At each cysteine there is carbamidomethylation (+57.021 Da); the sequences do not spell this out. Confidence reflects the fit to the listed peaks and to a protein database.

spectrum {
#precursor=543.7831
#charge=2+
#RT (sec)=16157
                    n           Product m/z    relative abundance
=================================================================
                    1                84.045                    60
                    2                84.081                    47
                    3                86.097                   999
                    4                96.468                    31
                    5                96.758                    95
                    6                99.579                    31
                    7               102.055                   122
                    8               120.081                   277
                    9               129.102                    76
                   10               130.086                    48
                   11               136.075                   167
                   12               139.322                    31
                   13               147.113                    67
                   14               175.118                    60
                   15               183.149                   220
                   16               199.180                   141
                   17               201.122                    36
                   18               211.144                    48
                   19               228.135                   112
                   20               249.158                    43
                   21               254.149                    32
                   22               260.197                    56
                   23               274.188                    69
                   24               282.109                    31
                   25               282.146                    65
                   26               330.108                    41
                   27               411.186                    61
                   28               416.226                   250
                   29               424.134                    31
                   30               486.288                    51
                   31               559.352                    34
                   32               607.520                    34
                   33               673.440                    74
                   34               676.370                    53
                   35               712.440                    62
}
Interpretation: [-17.0265]-QGIEFLPGSR
Confidence: 0.90
PTMs: cyclisation to pyroglutamate on the N-terminus | Formula: C49H75N13O15 | Monoisotopic mass: 1085.5506 Da | Backbone bonds with an ion: 4 of 9 | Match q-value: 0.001 | Stretches of unproven order: Q1-I3, F5-L6, P7-S9
Annotated peaks:
a1: 84.05
immonium L/I: 86.10
immonium E: 102.06
immonium F: 120.08
y1: 175.12
int LP-CO: 183.15
int LP: 211.14
a3: 254.15
b3: 282.15
b4: 411.19
y4: 416.23
y6: 676.37

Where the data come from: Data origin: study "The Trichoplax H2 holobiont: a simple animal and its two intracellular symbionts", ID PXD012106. Sample source (organism): Trichoplax sp. H2. Recorded for this sample: material: whole animals. The protease here was trypsin. Fragmentation: HCD; instrument: Q Exactive.